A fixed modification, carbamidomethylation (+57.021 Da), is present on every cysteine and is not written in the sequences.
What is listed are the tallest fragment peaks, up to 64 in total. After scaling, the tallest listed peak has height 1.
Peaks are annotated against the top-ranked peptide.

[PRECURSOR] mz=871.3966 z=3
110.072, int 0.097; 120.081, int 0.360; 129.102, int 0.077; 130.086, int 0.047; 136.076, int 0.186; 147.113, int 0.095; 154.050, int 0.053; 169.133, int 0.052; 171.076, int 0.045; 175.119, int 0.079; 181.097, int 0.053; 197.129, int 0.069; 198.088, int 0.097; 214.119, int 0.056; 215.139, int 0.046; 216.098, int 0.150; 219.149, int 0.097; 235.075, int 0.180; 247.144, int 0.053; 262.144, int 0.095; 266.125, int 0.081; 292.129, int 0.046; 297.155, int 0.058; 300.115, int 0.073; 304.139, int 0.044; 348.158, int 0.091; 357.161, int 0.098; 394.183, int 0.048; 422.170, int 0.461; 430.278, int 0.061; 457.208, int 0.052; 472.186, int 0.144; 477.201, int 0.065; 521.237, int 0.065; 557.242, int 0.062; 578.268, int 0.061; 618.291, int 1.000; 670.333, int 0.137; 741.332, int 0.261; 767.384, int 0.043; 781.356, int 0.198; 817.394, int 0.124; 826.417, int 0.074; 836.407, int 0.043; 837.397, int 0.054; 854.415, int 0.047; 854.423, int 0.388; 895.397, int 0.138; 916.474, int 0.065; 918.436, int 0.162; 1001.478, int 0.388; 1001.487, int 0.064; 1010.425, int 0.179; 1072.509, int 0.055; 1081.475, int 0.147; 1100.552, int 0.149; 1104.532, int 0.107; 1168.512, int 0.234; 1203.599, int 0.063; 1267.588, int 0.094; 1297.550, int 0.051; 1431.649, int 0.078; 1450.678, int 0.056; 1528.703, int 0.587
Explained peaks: y1 +K 147.11 | y3 +CD 422.17 | y4 +V 521.24 | y5 +P 618.29 | y6 +Y 781.36 | y7 +N 895.40 | y8 +D 1010.43 | b5 578.27 | b6 +Y 741.33 | b7 +I 854.42 | b8 +F 1001.49 | b9 +V 1100.55 | y1-H2O 129.10 | y1-NH3 130.09 | b3-H2O 304.14 | b7-H2O 836.41 | b7-NH3 837.40 | a7 826.42 | int(PV-CO) 169.13 | int(PV) 197.13 | int(NT-H2O) 198.09 | int(VN) 214.12 | int(NT) 216.10 | int(FV-CO) 219.15 | int(FV) 247.14 | int(HQ) 266.13 | int(QY) 292.13 | int(PVC) 357.16 | int(HQQ) 394.18 | int(PVCD) 472.19 | int(HQQY) 557.24 | int(PHQQYI) 767.38 | imm H 110.07 | imm F 120.08 | imm Y 136.08
Candidate sequences:
- SPHQQYIFVNTESADNYPVCDK [99%]
Mods: only the fixed ones
Chemical formula: C114H166N30O39S
Share of listed intensity explained: 57%
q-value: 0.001
Neutral mass: 2611.168 Da
Stretches of unproven order: S1-Q5, N10-A14, C20-D21

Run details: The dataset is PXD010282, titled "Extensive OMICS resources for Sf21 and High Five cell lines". The study's record names Spodoptera frugiperda and Trichoplusia ni. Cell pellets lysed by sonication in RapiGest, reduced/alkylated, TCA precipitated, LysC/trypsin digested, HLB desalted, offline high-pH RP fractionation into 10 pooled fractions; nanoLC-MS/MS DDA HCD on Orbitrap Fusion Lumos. Experimental condition: strain: Sf21; material: cells; extract: tryptic peptides, high pH reversed-phase prefractionated; method: MaxQuant Andromeda peak list, HCD FTMS. Proteins were cut into peptides with trypsin. Note that fragments of known charge are reported as if singly charged.